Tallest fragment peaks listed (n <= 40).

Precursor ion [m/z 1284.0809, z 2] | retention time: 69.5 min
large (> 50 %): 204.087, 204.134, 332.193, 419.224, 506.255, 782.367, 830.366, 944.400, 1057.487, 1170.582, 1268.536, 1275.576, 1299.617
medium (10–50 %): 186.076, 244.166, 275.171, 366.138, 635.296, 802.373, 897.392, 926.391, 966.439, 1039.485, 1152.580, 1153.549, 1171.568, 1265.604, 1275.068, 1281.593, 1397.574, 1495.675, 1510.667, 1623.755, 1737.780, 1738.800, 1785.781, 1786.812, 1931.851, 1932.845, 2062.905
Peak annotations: y2 at 204.134; y3 at 275.171; y4 at 332.193; y5 at 419.224; y6 at 506.255; y7 at 635.296; y8 at 782.367; y9 at 897.392; y13 at 1268.536; y14 at 1397.574; y15 at 1510.667; y16 at 1623.755; y17 at 1737.780; y18 at 1931.851; y18++ at 966.439; b6 at 830.366; b7 at 944.400; b8 at 1057.487; b9 at 1170.582; b10 at 1299.617; b15 at 1785.781; b16 at 1932.845; b7-H2O at 926.391; b8-H2O at 1039.485; b9-H2O at 1152.580; b9-NH3 at 1153.549; b10-H2O at 1281.593; a6 at 802.373; parent-H2O++ at 1275.068; parent-NH3++ at 1275.576
Suggested sequence: EIETYH[Carbamidomethyl]NLLEGGQEDFESSGAGK (0.90)
Chemical formula: C109H163N29O43
Calculated mass: 2566.1460 Da
Mass error: +0.5 ppm
Matched intensity: 80%
Bonds covered: 14 of 22
Protein match: Keratin, type I cytoskeletal 9 (KRT9, P35527)
Residues: 450-472
Residues whose order the peaks leave open: E1-Y5, G11-E14, G22-K23

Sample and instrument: Biological source: Homo sapiens. The protease here was trypsin. The mass spectrometer used for acquisition was Q Exactive HF.